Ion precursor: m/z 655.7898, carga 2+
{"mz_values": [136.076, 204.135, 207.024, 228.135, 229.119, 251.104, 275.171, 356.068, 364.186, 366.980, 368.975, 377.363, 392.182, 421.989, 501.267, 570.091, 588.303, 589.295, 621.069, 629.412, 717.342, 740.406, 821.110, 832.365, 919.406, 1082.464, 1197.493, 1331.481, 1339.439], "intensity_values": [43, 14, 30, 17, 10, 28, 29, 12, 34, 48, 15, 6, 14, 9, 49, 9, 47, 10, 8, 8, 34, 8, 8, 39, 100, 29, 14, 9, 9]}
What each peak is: 204.14 = y(2), 275.17 = y(3), 501.27 = y(5), 588.30 = y(6), 717.34 = y(7), 832.37 = y(8), 919.41 = y(9), 1082.46 = y(10), 1197.49 = y(11), 229.12 = b(2), 392.18 = b(3), 364.19 = a(3), 251.10 = int. YS, 136.08 = immonium Y
Candidate: LN[Deamidated]YSDESPEAGK
Estimated confidence: very strong
PTMs: deamidation on N2; Error: -1.8 ppm; Protein match: Sentrin-specific protease 6 (SENP6, Q9GZR1); Organism: Homo sapiens; Neutral mass: 1309.565 Da; Stretches of unproven order: P8-E9, G11-K12

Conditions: Organism(s): Homo sapiens. The enzyme used for digestion was trypsin. The fragmentation method was HCD.